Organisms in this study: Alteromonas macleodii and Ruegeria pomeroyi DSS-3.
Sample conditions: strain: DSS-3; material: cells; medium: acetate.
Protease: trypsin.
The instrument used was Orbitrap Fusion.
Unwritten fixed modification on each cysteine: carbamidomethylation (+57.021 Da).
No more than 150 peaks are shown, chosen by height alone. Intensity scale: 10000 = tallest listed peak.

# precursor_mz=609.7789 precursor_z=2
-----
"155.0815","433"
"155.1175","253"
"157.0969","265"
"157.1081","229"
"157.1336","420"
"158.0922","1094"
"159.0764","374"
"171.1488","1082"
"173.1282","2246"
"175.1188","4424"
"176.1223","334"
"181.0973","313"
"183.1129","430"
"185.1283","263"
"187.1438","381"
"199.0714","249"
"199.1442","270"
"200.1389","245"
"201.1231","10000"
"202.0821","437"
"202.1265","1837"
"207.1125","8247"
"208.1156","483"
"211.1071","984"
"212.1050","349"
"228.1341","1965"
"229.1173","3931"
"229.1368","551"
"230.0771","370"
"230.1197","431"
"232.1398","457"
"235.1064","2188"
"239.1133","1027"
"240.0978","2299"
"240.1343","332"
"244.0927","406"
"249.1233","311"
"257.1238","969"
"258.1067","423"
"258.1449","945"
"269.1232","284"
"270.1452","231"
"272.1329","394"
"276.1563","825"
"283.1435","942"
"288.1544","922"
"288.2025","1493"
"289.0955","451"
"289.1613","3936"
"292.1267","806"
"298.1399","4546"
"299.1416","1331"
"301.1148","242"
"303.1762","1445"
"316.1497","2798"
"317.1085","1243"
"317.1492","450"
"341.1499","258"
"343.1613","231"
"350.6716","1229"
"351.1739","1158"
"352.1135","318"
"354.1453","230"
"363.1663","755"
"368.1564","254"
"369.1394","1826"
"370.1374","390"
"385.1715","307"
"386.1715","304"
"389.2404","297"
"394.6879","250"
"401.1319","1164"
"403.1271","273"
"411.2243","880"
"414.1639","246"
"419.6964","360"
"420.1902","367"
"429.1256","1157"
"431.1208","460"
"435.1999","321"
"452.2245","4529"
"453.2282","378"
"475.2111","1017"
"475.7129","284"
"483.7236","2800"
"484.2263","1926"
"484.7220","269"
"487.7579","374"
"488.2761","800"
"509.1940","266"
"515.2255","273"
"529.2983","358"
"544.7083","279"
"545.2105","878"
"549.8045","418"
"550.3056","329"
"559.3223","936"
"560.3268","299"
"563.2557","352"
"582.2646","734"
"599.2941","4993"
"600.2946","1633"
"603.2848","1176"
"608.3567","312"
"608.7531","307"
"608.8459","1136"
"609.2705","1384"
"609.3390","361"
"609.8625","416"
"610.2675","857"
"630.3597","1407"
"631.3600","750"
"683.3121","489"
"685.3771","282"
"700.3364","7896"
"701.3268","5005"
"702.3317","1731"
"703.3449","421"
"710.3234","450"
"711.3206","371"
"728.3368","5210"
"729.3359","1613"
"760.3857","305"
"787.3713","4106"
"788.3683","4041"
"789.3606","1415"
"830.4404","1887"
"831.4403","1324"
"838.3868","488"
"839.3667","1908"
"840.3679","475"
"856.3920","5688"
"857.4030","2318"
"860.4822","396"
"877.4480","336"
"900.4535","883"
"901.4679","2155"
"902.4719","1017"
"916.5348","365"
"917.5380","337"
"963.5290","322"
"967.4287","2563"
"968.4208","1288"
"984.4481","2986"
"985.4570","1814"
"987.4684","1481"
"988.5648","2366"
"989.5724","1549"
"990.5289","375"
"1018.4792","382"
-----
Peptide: AYQQEFYGGR (0.99)
Matched intensity: 35%
Bonds covered: 8 of 9
Assignments:
m/z 175.1188: y1
m/z 232.1398: y2
m/z 289.1613: y3
m/z 452.2245: y4
m/z 599.2941: y5
m/z 728.3368: y6
m/z 856.3920: y7
m/z 984.4481: y8
m/z 235.1064: b2
m/z 363.1663: b3
m/z 157.1081: y1-H2O
m/z 158.0922: y1-NH3
m/z 272.1329: y3-NH3
m/z 435.1999: y4-NH3
m/z 582.2646: y5-NH3
m/z 710.3234: y6-H2O
m/z 838.3868: y7-H2O
m/z 839.3667: y7-NH3
m/z 419.6964: y7-H2O 2+
m/z 420.1902: y7-NH3 2+
m/z 967.4287: y8-NH3
m/z 483.7236: y8-H2O 2+
m/z 207.1125: a2
m/z 176.1223: y1 isotope
m/z 208.1156: a2 isotope
m/z 453.2282: y4 isotope
m/z 484.2263: y8-H2O 2+ isotope
m/z 600.2946: y5 isotope
m/z 711.3206: y6-H2O isotope
m/z 729.3359: y6 isotope
m/z 840.3679: y7-NH3 isotope
m/z 857.4030: y7 isotope
m/z 985.4570: y8 isotope
Likely co-fragmented peptide: DLSLSPGNEQR, charge 2, m/z 608.30; its peaks: b2 229.1173, y2 303.1762, b3 316.1497, y5 603.2848, y6 700.3364, y7 787.3713, y8 900.4535